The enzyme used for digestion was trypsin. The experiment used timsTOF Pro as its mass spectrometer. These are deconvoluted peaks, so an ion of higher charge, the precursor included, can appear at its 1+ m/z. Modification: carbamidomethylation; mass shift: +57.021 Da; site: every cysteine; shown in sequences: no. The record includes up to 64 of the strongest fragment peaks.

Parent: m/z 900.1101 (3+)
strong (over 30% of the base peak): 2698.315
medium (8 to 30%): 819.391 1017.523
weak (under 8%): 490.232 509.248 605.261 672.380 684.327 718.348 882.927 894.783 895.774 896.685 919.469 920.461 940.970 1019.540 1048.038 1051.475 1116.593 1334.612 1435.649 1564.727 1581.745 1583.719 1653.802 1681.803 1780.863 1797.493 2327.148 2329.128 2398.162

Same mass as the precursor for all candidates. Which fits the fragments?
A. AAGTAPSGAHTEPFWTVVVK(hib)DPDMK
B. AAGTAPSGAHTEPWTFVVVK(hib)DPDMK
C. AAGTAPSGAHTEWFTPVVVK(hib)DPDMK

The answer is B, AAGTAPSGAHTEPWTFVVVK(hib)DPDMK.

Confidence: fairly high, 90%
What each peak is: y4+ (490.232) | y5+ (605.261) | b9+ (684.327) | y6+ (819.391) | y8+ (1017.523) | b12+ (1051.475) | y9+ (1116.593) | b14+ (1334.612) | b15+ (1435.649) | b16-H2O+ (1564.727) | a17+ (1653.802) | b17+ (1681.803) | b18+ (1780.863) | y20+ (2327.148) | y21+ (2398.162) | prec+ (2698.315)